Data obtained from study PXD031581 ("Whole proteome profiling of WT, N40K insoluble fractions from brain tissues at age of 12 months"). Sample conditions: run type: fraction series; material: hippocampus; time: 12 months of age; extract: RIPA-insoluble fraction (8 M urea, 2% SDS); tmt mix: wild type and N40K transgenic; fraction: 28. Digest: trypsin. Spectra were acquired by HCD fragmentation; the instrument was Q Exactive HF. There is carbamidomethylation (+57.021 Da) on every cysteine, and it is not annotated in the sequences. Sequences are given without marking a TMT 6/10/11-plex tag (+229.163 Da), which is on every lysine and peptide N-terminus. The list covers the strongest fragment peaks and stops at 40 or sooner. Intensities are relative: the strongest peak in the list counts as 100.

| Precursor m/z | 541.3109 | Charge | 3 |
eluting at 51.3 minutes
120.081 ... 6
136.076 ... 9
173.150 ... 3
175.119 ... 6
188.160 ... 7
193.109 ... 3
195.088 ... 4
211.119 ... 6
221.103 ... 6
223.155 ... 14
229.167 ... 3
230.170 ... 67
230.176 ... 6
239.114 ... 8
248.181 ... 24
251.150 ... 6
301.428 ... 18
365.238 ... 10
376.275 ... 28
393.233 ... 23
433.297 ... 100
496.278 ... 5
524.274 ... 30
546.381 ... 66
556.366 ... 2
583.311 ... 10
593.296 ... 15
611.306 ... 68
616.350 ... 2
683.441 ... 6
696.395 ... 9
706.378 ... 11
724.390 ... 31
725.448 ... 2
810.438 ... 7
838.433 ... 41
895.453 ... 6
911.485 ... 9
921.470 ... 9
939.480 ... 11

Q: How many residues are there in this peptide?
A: Peptide length = 10 residues.

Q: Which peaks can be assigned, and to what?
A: 376.275 = y1, 433.297 = y2, 546.381 = y3, 683.441 = y4, 393.233 = b1, 524.274 = b2, 611.306 = b3, 724.390 = b4, 838.433 = b5, 939.480 = b6, 593.296 = b3-18, 706.378 = b4-18, 921.470 = b6-18, 365.238 = a1, 496.278 = a2, 583.311 = a3, 696.395 = a4, 810.438 = a5, 911.485 = a6, 211.119 = internal TH-28, 221.103 = internal TH-18, 223.155 = internal HL-28, 239.114 = internal TH, 251.150 = internal HL, 136.076 = imm Y, 230.170 = cleaved tag

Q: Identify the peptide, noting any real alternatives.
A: YMSINTHLGK
Confidence in the match: 0.99

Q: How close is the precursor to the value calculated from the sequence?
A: The expected m/z is 541.3094, making the error +2.8 ppm.

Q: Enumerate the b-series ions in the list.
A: b1, b2, b3, b4, b5 and b6.